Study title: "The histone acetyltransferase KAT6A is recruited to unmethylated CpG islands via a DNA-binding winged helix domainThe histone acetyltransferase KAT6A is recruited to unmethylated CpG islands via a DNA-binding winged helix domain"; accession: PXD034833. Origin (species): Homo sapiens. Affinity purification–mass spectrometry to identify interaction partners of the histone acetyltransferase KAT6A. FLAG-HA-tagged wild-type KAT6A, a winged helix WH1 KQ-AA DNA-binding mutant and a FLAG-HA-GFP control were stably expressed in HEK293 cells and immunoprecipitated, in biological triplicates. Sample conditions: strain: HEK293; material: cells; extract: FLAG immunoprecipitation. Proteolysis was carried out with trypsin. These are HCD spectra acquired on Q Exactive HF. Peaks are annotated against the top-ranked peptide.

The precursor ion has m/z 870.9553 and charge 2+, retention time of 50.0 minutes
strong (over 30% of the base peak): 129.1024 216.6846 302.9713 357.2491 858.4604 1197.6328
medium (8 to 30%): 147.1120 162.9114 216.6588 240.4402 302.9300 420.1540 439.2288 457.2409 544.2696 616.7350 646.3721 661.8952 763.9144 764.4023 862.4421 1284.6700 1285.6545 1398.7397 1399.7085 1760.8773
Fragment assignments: y1 +K at 147.1120 | y3 +PL at 357.2491 | y6 +TST at 646.3721 | y8 +PD at 858.4604 | y11 +PLE at 1197.6328 | y12 +S at 1284.6700 | y14++ +KN at 763.9144 | b4 at 457.2409 | b5 +S at 544.2696 | y1-H2O at 129.1024 | b4-H2O at 439.2288 | prec-NH3++ at 862.4421
Rank 1: DVKNSPLEPDTSTPLK (confidence 90%)
Mods: none; Formula: C75H125N19O28; Mass error: +1.1 ppm; Intensity explained: 59%; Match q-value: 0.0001; Taxon: Homo sapiens